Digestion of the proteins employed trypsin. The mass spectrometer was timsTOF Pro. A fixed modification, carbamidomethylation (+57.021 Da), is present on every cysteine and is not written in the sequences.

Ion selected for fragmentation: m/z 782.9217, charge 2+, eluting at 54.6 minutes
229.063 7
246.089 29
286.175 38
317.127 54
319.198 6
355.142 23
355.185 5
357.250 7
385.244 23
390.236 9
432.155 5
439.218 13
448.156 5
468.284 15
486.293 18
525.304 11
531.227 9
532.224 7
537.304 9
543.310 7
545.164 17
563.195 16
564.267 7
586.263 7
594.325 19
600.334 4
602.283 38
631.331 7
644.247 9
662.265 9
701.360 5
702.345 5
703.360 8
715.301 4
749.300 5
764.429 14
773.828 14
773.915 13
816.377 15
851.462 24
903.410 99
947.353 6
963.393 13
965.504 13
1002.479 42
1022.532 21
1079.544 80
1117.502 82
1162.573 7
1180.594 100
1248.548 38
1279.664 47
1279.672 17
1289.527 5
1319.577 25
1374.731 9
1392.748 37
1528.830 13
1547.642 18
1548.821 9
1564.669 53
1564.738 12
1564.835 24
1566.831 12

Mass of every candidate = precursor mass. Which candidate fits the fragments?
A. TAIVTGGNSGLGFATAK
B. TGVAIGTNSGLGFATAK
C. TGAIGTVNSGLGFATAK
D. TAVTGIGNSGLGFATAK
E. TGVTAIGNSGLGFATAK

TAIVTGGNSGLGFATAK, labeled A. The matched b and y ions number 17 for A, 8 for B, 8 for C, 11 for D and 10 for E.

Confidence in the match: 99%
Explained peaks: 319.198 [y3] | 390.236 [y4] | 537.304 [y5] | 594.325 [y6] | 764.429 [y8] | 851.462 [y9] | 965.504 [y10] | 1022.532 [y11] | 1079.544 [y12] | 1180.594 [y13] | 1279.664 [y14] | 1392.748 [y15] | 286.175 [b3] | 385.244 [b4] | 486.293 [b5] | 543.310 [b6] | 600.334 [b7] | 631.331 [y14-H2O^2] | 1374.731 [y15-H2O] | 468.284 [b5-H2O] | 525.304 [b6-H2O] | 357.250 [a4] | 773.915 [p-H2O^2] | 1564.835 [p]
Further peaks fit a co-eluting peptide: MNAMDVSDVYYEK [z=2] - 246.089 [b2] | 317.127 [b3] | 439.218 [y3] | 563.195 [b5] | 602.283 [y4] | 662.265 [b6] | 749.300 [b7] | 816.377 [y6] | 903.410 [y7] | 963.393 [b9] | 1002.479 [y8] | 1117.502 [y9] | 1248.548 [y10] | 1319.577 [y11]